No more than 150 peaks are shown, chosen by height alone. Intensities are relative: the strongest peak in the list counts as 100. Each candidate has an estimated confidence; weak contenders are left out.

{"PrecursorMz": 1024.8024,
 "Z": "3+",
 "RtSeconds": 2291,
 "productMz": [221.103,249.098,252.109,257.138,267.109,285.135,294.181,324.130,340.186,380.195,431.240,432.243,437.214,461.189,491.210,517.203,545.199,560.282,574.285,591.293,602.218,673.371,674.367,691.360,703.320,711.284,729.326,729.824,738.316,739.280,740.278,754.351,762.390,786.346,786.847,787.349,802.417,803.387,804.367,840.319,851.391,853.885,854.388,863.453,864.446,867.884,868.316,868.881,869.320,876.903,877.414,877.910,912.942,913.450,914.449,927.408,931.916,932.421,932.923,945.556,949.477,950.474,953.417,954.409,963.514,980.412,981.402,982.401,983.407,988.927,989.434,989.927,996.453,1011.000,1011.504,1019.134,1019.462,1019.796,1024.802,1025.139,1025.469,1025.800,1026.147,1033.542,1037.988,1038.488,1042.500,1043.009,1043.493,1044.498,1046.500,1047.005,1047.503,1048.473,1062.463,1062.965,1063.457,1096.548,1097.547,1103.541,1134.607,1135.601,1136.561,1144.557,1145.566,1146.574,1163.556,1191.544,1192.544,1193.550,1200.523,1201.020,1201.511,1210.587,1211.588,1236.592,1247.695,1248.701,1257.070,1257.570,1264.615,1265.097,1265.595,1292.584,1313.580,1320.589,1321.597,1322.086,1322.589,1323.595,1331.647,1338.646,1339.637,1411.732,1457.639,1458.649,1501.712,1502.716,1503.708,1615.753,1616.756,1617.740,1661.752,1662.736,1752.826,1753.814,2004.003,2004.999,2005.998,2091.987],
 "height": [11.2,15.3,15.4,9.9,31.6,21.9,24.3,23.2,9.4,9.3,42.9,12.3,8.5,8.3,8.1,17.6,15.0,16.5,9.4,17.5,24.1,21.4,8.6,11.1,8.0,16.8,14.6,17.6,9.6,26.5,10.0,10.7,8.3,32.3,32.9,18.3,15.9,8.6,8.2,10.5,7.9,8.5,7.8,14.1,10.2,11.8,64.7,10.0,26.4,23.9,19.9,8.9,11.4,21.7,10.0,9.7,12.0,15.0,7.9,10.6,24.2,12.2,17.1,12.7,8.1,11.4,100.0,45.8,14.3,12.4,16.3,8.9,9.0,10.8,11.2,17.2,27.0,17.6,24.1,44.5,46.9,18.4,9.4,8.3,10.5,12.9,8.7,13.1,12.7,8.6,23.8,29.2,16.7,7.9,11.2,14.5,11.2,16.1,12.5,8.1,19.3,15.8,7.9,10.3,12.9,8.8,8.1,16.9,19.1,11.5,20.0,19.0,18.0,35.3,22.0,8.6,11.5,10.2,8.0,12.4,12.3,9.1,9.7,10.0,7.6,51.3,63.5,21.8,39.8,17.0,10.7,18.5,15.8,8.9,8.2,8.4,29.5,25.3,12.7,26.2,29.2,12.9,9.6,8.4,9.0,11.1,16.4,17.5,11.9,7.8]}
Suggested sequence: YDEHGHEIPLEHNYQNFFELEHFK
Confidence: near certain, 99%
Other candidates: n/a
PTMs: none
Calculated mass: 3071.3838 Da
Precursor error: +0.5 ppm
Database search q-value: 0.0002
Protein's organism: Drosophila melanogaster
Residues the ladder does not order: Y1-H4, P9-L10, F23-K24
Annotated peaks:
  294.181 y2
  431.240 y3
  560.282 y4
  673.371 y5
  802.417 y6
  949.477 y7
  1096.548 y8
  1210.587 y9
  1338.646 y10
  1501.712 y11
  1615.753 y12
  1752.826 y13
  876.903 y13²⁺
  2091.987 y16
  1046.500 y16²⁺
  1264.615 y20²⁺
  545.199 b4
  602.218 b5
  739.280 b6
  868.316 b7
  981.402 b8
  491.210 b8²⁺
  1191.544 b10
  1320.589 b11
  1457.639 b12
  729.326 b12²⁺
  786.346 b13²⁺
  867.884 b14²⁺
  931.916 b15²⁺
  988.927 b16²⁺
  1062.463 b17²⁺
  1200.523 b19²⁺
  1257.070 b20²⁺
  1321.597 b21²⁺
  932.421 y14-H2O²⁺
  1037.988 y16-NH3²⁺
  980.412 b16-NH3²⁺
  517.203 a4
  711.284 a6
  953.417 a8
  1292.584 a11
  1019.134 parent-NH3³⁺
  1024.802 parent³⁺
  249.098 int(EH-H2O)
  252.109 int(HN)
  257.138 int(HF-CO)
  267.109 int(EH)
  285.135 int(HF)
  324.130 int(EHG)
  340.186 int(EIP)
  380.195 int(HEI)
  437.214 int(GHEI)
  461.189 int(EHGH)
  754.351 int(PLEHNY)
  432.243 y3 iso1
  729.824 b12²⁺ iso1
  740.278 b6 iso1
  786.847 b13²⁺ iso1
  787.349 b13²⁺ iso2
  869.320 b7 iso1
  932.923 y14-H2O²⁺ iso1
  950.474 y7 iso1
  982.401 b8 iso1
  983.407 b8 iso2
  989.434 b16²⁺ iso1
  989.927 b16²⁺ iso2
  1019.462 parent-NH3³⁺ iso1
  1019.796 parent-NH3³⁺ iso2
  1025.139 parent³⁺ iso1
  1025.469 parent³⁺ iso2
  1025.800 parent³⁺ iso3
  1038.488 y16-NH3²⁺ iso1
  1047.005 y16²⁺ iso1
  1047.503 y16²⁺ iso2
  1062.965 b17²⁺ iso1
  1097.547 y8 iso1
  1192.544 b10 iso1
  1193.550 b10 iso2
  1201.020 b19²⁺ iso1
  1201.511 b19²⁺ iso2
  1211.588 y9 iso1
  1257.570 b20²⁺ iso1
  1458.649 b12 iso1
  1502.716 y11 iso1
  1503.708 y11 iso2
  1616.756 y12 iso1

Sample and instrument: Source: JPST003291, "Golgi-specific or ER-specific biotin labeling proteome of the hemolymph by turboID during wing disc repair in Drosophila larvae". The biological material was derived from Drosophila melanogaster. Experimental condition: material: larval hemolymph; genotype: fat body Mgat2-V5-TurboID (Golgi-targeted); treatment: wing disc ablation. Proteins were proteolysed with trypsin. The mass spectrometer used was Q Exactive, with HCD as the fragmentation method.